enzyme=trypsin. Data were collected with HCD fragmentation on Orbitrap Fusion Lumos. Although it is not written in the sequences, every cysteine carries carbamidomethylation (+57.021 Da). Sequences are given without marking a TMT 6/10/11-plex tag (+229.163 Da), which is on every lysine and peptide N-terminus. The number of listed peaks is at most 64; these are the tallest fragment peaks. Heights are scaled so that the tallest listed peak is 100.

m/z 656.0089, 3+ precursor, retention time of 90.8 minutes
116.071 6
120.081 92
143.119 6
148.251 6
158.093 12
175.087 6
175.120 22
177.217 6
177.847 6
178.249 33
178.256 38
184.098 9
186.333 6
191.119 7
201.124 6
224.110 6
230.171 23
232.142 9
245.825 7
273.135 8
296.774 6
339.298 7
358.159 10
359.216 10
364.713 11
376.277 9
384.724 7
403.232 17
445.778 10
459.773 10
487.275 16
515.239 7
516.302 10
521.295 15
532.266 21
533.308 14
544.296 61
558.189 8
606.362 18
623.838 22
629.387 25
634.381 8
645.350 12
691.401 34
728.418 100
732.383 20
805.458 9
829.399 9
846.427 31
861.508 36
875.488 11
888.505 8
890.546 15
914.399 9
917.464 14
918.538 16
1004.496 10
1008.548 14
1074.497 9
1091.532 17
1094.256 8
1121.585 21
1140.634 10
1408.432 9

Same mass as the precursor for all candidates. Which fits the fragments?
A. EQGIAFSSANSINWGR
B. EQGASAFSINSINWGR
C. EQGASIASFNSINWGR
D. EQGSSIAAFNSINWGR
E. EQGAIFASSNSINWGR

A (EQGIAFSSANSINWGR). b and y ions matched to peaks: 14 for A, 9 for B, 9 for C, 9 for D and 12 for E.

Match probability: 99%
Peak annotations: imm. F at 120.081; y1-NH3 at 158.093; y1 at 175.120; internal SI at 201.124; tag ion at 230.171; y2 at 232.142; b1 at 359.216; b2 at 487.275; y4-NH3 at 515.239; a3 at 516.302; y4 at 532.266; b3 at 544.296; y5 at 645.350; b5 at 728.418; y6 at 732.383; y7-NH3 at 829.399; y7 at 846.427; b6 at 875.488; y8 at 917.464; y9 at 1004.496; y10-NH3 at 1074.497; y10 at 1091.532